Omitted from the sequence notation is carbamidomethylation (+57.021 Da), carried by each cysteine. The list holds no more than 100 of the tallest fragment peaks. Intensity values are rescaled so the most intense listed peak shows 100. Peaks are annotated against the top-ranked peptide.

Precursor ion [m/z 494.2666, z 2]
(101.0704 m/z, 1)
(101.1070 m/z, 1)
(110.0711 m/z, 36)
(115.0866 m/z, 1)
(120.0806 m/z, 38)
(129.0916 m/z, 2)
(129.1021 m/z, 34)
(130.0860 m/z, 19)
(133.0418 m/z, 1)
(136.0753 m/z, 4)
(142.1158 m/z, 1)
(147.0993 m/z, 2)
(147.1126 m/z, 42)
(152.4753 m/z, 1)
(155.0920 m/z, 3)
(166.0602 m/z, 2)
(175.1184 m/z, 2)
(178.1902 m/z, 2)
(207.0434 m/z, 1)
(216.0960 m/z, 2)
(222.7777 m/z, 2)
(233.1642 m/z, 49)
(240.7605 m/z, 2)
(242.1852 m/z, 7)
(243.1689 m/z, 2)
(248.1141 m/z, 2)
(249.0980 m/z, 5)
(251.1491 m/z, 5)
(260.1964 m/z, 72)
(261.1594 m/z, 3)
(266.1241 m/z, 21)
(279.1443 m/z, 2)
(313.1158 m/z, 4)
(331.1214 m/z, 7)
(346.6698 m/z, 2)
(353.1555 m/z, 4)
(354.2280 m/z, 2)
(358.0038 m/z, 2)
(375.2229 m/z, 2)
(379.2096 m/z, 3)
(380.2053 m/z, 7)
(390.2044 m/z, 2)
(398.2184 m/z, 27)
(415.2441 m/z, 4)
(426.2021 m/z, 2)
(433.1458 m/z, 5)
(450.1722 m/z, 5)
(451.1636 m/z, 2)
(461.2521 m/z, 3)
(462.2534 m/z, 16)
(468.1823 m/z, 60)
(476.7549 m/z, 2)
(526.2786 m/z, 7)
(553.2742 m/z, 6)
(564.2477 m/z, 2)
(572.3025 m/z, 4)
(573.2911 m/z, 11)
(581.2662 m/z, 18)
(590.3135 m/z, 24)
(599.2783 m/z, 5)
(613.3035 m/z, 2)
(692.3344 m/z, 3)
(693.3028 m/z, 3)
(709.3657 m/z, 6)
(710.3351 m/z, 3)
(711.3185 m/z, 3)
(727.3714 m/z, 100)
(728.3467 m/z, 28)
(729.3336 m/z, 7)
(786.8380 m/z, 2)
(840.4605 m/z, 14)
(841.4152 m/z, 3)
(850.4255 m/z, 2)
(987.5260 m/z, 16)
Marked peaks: 101.0704 immonium Q | 101.1070 immonium K | 110.0711 immonium H | 120.0806 immonium F | 129.1021 y1-18 | 130.0860 y1-17 | 147.1126 y1 | 216.0960 int(QS) | 233.1642 a2 | 242.1852 y2-18 | 243.1689 y2-17 | 251.1491 int(IH) | 260.1964 y2 | 261.1594 b2 | 266.1241 int(HQ) | 313.1158 int(QSD-18) | 331.1214 int(QSD) | 353.1555 int(HQS) | 375.2229 y3 | 379.2096 int(IHQ) | 380.2053 b3-18 | 398.2184 b3 | 462.2534 y4 | 468.1823 int(HQSD) | 526.2786 b4 | 572.3025 y5-18 | 573.2911 y5-17 | 590.3135 y5 | 613.3035 b5 | 709.3657 y6-18 | 727.3714 y6 | 840.4605 y7 | 841.4152 b7 | 987.5260 precursor
Top hit: FIHQSDLK, probability 99%
Modified residues: none | Formula: C45H70N12O13 | Precursor error: +0.1 ppm | Bond coverage: 7 of 7 | Precursor neutral mass: 986.519 Da

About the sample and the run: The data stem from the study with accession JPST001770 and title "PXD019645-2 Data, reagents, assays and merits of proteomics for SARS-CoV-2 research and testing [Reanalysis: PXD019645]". The protease here was trypsin. Instrument | Orbitrap Fusion Lumos.